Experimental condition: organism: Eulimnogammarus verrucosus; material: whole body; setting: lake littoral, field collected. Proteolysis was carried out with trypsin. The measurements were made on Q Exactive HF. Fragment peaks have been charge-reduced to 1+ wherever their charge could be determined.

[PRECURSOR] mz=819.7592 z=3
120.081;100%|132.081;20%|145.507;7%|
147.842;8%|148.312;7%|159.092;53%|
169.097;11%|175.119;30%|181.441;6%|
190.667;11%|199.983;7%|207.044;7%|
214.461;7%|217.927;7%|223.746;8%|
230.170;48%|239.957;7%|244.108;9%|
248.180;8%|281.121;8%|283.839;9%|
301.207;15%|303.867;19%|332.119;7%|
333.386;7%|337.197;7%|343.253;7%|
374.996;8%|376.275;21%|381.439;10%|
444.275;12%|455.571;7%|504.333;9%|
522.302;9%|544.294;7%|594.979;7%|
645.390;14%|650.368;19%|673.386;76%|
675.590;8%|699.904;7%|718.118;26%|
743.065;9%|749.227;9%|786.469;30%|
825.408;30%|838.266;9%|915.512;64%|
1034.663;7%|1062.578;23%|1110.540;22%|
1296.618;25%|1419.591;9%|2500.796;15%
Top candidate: (+229.16)-AFGPALEFVWGLDSSEYAIR (0.99)
Chemical formula: C113[13C]4H170N25[15N]O32 | Monoisotopic mass: 2456.2579 Da | Precursor error: -0.9 ppm | Share of listed intensity explained: 60% | Bonds covered: 10 of 19 | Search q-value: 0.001 | Neutral mass: 2456.256 Da | Order not fixed by the main ion series: F2-A5, G11-D13, S14-E16, Y17-I19
Ion assignments: immonium F (120.081) | immonium W (159.092) | int. PA (169.097) | y1 (175.119) | cleaved tag (230.170) | int. WG (244.108) | b1 (301.207) | y4 (522.302) | a5 (645.390) | b5 (673.386) | b6 (786.469) | y7 (825.408) | b7 (915.512) | b8 (1062.578) | y10 (1110.540) | y11 (1296.618)